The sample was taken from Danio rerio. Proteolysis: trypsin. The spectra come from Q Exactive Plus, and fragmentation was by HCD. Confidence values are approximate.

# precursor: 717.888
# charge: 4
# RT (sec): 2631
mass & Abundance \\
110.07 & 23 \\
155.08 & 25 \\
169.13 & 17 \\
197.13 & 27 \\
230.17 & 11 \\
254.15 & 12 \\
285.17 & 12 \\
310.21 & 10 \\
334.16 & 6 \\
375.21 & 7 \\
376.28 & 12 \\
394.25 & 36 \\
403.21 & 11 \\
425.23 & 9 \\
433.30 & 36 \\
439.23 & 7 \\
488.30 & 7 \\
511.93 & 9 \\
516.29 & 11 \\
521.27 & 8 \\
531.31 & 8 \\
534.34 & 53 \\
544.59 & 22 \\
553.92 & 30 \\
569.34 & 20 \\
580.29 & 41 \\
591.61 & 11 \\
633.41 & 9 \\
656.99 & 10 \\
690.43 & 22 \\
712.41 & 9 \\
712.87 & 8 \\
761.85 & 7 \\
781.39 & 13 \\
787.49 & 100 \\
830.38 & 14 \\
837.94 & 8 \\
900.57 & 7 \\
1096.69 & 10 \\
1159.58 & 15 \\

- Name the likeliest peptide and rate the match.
  (tmt)-RNS(ph)PIAQT(ph)PPAHLPVIPGVTGK(tmt)
Assignment confidence: 0.99
Close rivals: none in contention

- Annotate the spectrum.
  [(787.49, "y6"), (534.34, "y3"), (580.29, "b8-H3PO4++"), (394.25, "y6++"), (433.30, "y2"), (553.92, "b12+++"), (197.13, "int PV"), (155.08, "int PG"), (110.07, "immonium H"), (690.43, "y5"), (569.34, "b3-H3PO4"), (169.13, "int PV-CO"), (1159.58, "b8-H3PO4"), (830.38, "b12++"), (781.39, "b12-H3PO4++"), (285.17, "b3-H3PO4++"), (254.15, "int PGV"), (376.28, "y1"), (230.17, "tag ion"), (516.29, "int PPAHL"), (403.21, "int PPAH"), (591.61, "b13+++"), (1096.69, "y9"), (656.99, "b15+++"), (310.21, "int LPV"), (633.41, "y4"), (837.94, "b13-H3PO4++"), (712.87, "b11-H3PO4++"), (900.57, "y7"), (439.23, "b5++"), (761.85, "b11++"), (334.16, "b3++")]

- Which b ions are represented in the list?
  b3, b5, b11, b12, b13 and b15.